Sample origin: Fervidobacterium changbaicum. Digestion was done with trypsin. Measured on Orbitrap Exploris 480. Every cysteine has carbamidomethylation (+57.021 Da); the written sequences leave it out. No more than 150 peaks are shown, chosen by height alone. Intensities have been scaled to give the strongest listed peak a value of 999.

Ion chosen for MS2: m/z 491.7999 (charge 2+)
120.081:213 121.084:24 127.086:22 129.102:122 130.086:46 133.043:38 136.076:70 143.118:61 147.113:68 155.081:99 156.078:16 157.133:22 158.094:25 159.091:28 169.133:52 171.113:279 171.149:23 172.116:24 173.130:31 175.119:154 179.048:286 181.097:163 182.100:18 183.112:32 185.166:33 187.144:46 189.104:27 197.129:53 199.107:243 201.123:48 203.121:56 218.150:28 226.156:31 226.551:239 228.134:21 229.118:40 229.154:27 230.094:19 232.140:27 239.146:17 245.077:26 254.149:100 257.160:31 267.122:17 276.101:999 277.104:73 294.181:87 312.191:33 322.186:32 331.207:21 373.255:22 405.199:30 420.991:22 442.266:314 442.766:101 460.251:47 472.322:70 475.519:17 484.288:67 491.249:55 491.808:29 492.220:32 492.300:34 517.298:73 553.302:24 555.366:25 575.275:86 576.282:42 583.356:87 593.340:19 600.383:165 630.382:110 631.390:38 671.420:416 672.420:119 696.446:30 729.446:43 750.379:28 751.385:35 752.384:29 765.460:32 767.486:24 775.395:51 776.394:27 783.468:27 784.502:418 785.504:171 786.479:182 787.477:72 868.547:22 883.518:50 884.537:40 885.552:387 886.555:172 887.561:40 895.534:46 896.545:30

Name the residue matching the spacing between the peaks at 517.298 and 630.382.
The gap is 113.084, which matches leucine or isoleucine (L/I), residue mass 113.084.

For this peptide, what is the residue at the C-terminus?
Lysine [K].

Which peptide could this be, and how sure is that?
1. VPGVLGEIAK [very strong]

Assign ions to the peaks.
y1 +K at 147.113 | y2 +A at 218.150 | y5 +GEI at 517.298 | y6 +L at 630.382 | y7 +V at 729.446 | y8 +G at 786.479 | y9 +P at 883.518 | y9 2+ at 442.266 | b2 +VP at 197.129 | b3 +G at 254.149 | y1-H2O at 129.102 | y1-NH3 at 130.086 | y2-NH3 at 201.123 | a2 at 169.133 | a3 at 226.156 | y9 2+ isotope at 442.766 | y6 isotope at 631.390 | y8 isotope at 787.477
Probably mixed in: VRVEVISIDEVGR (3+, m/z 490.95): y1 at 175.119 | y2 at 232.140 | y3 at 331.207 | y4 at 460.251 | b4 at 484.288 | y5 at 575.275 | b5 at 583.356 | y7 at 775.395 | b7 at 783.468